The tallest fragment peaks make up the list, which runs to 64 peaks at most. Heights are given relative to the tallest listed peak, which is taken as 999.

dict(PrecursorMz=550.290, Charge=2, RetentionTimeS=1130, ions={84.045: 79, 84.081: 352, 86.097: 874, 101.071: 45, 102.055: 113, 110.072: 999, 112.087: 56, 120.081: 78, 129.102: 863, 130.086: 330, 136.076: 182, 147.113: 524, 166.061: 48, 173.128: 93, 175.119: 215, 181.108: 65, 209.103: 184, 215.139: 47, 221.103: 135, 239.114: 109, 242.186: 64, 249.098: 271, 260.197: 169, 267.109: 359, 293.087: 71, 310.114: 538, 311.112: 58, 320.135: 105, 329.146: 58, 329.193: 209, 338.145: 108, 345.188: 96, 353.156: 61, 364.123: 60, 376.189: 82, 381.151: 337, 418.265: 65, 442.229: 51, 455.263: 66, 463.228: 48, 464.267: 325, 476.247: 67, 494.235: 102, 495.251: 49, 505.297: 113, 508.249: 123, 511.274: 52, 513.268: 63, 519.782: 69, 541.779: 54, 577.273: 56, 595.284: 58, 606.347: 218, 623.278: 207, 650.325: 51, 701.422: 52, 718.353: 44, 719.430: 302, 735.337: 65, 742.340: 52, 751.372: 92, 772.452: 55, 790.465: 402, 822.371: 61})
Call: [Carbamyl]-EHALTSGTIK 99%
Modified residues: carbamylation on the N-terminus
Chemical formula: C46H78N14O17
Share of listed intensity explained: 68%
Species: Homo sapiens
Order not shown by the fragments: G7-T8
Explained peaks: [(84.05, "imm E-H2O"), (84.08, "imm K-NH3"), (86.10, "imm L/I"), (102.06, "imm E"), (110.07, "imm H"), (129.10, "y1-H2O"), (130.09, "y1-NH3"), (147.11, "y1"), (181.11, "HA-CO internal"), (209.10, "HA internal"), (215.14, "LT internal"), (242.19, "y2-H2O"), (260.20, "y2"), (310.11, "b2"), (353.16, "a3"), (381.15, "b3"), (418.27, "y4"), (455.26, "y9-H2O^2"), (464.27, "y9^2"), (494.24, "b4"), (505.30, "y5"), (541.78, "precursor-NH3^2"), (577.27, "b5-H2O"), (595.28, "b5"), (606.35, "y6"), (701.42, "y7-H2O"), (719.43, "y7"), (772.45, "y8-H2O"), (790.47, "y8"), (822.37, "b8-H2O")]

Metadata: This sample is of Homo sapiens origin. Sample conditions: material: lung tissue; clinical group: lung squamous cell carcinoma tumor; method: label-free LC-MS/MS, Q Exactive, basic reversed-phase fractionation; fraction: bRPLC fraction 03. Proteins were subjected to digestion with trypsin. Fragmentation = HCD.